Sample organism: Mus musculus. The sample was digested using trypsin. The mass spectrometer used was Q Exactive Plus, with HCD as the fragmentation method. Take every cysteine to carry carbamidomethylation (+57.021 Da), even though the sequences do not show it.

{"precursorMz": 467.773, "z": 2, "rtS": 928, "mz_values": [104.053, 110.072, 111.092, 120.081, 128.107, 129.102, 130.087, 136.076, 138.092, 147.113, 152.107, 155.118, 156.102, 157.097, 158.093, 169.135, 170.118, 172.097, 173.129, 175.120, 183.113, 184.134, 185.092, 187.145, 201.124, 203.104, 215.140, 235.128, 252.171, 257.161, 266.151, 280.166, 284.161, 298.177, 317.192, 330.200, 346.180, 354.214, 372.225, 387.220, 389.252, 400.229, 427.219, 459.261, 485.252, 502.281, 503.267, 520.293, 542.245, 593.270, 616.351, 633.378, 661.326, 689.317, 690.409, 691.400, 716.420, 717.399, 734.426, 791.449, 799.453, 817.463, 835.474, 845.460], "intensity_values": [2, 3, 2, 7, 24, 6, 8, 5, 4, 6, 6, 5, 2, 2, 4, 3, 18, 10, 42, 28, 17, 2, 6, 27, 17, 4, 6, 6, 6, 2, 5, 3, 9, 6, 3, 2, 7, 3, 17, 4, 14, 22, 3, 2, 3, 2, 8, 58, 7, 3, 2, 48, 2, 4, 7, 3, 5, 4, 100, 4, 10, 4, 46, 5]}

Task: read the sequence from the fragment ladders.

A precursor at m/z 467.773 with charge 2+ means a neutral mass of 933.531 Da.

y series, C-terminal end first, starting from the mass of water plus a proton (19.018):
y1 175.120: +156.102 = R
y? 389.252: +214.132 = a mass that would fit L/I + T
y? 520.293: +131.041 = M
y? 633.378: +113.085 = L/I
y? 734.426: +101.048 = T
y? 835.474: +101.048 = T
Between the last y ion and the whole peptide (MH+): 99.06 = V

Partial sequence: VTTLM{214.132}R. Read L as L or I.

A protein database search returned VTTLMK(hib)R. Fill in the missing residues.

214.132: K(hib), 214.132 by calculation
The peptide's calculated mass is 933.532 Da.

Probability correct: 90%
Marked peaks: 734.43 [y5]; 520.29 [y3]; 633.38 [y4]; 835.47 [y6]; 173.13 [a2]; 175.12 [y1]; 187.15 [internal TL-CO]; 201.12 [b2]; 183.11 [b2-H2O]; 372.23 [y2-NH3]; 389.25 [y2]; 284.16 [b3-H2O]; 503.27 [y3-NH3]; 346.18 [internal MK(hib)]; 185.09 [internal TT-H2O]; 215.14 [internal TL]; 716.42 [y5-H2O]; 817.46 [y6-H2O]; 203.10 [internal TT]; 158.09 [y1-NH3]; 717.40 [y5-NH3]; 317.19 [y4 2+]; 502.28 [y3-H2O]; 616.35 [y4-NH3]; 459.26 [parent-NH3 2+]; 104.05 [immonium M]